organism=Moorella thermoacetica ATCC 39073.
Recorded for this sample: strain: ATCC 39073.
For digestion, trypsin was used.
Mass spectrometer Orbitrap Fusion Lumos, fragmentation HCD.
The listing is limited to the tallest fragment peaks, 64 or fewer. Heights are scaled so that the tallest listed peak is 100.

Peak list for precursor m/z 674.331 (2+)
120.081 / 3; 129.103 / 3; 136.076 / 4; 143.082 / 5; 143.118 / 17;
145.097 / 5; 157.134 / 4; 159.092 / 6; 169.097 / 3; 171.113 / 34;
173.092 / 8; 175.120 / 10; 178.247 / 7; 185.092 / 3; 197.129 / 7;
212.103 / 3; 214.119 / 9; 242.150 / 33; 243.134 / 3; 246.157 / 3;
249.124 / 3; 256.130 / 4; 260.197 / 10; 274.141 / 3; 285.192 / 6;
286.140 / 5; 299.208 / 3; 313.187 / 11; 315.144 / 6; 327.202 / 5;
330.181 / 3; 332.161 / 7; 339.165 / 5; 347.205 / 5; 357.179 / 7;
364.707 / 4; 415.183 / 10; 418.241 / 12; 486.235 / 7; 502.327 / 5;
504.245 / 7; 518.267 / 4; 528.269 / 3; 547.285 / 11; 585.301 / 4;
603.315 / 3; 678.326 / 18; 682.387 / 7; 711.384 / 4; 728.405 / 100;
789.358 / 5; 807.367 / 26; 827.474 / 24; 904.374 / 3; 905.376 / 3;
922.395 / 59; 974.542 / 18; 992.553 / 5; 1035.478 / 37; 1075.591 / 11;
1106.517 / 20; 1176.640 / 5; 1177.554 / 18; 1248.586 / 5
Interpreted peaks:
- 175.120: y1 +R
- 246.157: y2 +A
- 347.205: y3 +T
- 418.241: y4 +A
- 547.285: y5 +E
- 678.326: y6 +M
- 807.367: y7 +E
- 922.395: y8 +D
- 1035.478: y9 +L
- 1106.517: y10 +A
- 1177.554: y11 +A
- 1248.586: y12 +A
- 171.113: b2 +VA
- 242.150: b3 +A
- 313.187: b4 +A
- 330.181: y3-NH3
- 789.358: y7-H2O
- 905.376: y8-NH3
- 143.118: a2
- 285.192: a4
- 143.082: internal AA
- 214.119: internal AAA
- 327.202: internal AAAL
Peptide call: VAAALDEMEATAR
Assignment confidence: secure
Could also be: none found
Modifications: none
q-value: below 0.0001
Order not fixed by the main ion series: none
Probable co-eluting peptide: TATTFVPLGNATR/2 at m/z 674.86, with b2 173.092, b3 274.141, y5 518.267, y7 728.405, y8 827.474, y9 974.542, y10 1075.591, y11 1176.640